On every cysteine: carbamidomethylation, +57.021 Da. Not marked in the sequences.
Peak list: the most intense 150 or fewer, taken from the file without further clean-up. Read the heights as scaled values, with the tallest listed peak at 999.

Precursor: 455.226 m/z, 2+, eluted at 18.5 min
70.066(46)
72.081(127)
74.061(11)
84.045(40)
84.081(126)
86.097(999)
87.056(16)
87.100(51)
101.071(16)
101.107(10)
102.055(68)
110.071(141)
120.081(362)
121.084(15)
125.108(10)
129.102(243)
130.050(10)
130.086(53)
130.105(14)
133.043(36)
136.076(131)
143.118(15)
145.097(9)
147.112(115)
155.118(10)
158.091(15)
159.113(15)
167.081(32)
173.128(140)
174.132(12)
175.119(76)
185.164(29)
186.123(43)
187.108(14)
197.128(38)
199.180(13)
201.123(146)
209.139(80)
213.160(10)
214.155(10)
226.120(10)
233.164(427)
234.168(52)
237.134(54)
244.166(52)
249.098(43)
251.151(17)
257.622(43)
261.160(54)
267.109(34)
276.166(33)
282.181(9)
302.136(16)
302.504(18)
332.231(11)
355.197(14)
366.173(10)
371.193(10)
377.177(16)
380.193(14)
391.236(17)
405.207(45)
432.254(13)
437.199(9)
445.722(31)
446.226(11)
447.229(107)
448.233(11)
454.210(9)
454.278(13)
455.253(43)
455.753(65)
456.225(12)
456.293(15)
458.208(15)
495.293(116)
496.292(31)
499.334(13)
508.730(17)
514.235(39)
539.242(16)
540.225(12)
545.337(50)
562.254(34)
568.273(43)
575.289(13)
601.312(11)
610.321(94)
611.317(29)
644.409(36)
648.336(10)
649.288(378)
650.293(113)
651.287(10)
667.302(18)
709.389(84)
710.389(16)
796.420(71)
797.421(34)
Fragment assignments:
86.097 imm L/I
233.164 a2
649.288 y6
120.081 imm F
650.293 y6 M+1
447.229 y4
175.119 y1
261.160 b2
234.168 a2 M+1
87.100 imm L/I M+1
562.254 y5
87.056 imm N
158.091 y1-NH3
121.084 imm F M+1
448.233 y4 M+1
Ranking: {"FISDSNAR": "90%"}
Modified residues: none
Share of listed intensity explained: 45%
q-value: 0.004
From protein: ATP synthase subunit d, mitochondrial (100120253, A0A7M6UVL4)
Location: 103-110
Neutral mass: 908.437 Da
Residues whose order the peaks leave open: F1-I2, S5-A7
Looks chimeric with: LSVDYGKK [z=2] - y1 147.112, b2 201.123, y3 332.231, y4 495.293, y5 610.321, y6 709.389, y7 796.420

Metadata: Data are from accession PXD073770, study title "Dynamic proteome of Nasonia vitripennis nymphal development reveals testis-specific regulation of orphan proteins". The biological source of the sample is Nasonia vitripennis. The proteins had been digested by trypsin. MS used: Q Exactive HF.